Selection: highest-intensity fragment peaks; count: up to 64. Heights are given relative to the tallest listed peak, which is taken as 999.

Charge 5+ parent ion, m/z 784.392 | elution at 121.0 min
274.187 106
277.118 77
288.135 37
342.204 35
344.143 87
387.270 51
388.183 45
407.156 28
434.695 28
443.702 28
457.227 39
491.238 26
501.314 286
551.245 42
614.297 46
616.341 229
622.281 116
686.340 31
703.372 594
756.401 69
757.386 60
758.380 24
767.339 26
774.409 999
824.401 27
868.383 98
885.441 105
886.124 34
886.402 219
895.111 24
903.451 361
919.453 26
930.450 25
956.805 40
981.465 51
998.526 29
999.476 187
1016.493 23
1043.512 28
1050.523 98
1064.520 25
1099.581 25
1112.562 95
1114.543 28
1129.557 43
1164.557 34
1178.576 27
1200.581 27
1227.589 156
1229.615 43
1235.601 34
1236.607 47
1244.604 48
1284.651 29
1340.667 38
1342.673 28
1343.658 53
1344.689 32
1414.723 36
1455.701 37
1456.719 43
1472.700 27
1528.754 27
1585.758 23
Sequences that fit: unknown

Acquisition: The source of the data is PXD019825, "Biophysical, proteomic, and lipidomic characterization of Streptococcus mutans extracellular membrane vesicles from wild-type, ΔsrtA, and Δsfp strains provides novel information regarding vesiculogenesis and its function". The sample analysed here came from Streptococcus mutans serotype C. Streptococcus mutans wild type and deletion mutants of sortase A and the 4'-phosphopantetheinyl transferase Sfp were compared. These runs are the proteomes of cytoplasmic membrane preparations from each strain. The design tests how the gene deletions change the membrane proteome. Proteolysis: trypsin. The peptides were measured on Q Exactive HF.